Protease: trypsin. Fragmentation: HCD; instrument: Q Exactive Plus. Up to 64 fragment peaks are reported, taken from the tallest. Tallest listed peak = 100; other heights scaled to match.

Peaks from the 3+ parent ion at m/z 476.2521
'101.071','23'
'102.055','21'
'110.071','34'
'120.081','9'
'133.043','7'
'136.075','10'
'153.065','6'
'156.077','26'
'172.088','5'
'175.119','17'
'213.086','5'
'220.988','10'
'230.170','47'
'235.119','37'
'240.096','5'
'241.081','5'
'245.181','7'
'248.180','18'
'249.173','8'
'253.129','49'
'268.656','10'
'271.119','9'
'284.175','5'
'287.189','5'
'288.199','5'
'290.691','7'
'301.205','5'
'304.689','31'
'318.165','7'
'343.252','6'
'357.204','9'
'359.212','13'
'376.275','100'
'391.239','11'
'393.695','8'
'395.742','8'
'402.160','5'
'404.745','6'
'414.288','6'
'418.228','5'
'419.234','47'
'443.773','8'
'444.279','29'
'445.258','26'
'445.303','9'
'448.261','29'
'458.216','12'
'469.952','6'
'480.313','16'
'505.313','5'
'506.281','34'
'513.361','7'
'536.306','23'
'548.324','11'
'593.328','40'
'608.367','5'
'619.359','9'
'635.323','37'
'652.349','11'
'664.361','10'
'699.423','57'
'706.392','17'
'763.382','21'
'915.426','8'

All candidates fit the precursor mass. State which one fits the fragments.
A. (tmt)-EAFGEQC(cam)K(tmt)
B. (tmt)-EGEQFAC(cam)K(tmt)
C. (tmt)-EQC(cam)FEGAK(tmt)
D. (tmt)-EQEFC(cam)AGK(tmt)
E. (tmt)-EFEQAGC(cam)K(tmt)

Answer: E
Matched b and y ions stand at 6 for A, 4 for B, 2 for C, 4 for D and 9 for E.

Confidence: 99%
Identified fragments: y1 = 376.275, y2 = 536.306, y2^2+ = 268.656, y3 = 593.328, y4 = 664.361, b1 = 359.212, b2 = 506.281, b3 = 635.323, b4 = 763.382, imm. Q = 101.071, imm. E = 102.055, imm. F = 120.081, imm. C(cam) = 133.043, intact tag = 230.170
Probable co-eluting peptide: (tmt)-LHQLSAGDK(tmt), charge 3, m/z 476.29; its peaks: b2 = 480.313, y3 = 548.324, b3 = 608.367, y4 = 619.359, y5 = 706.392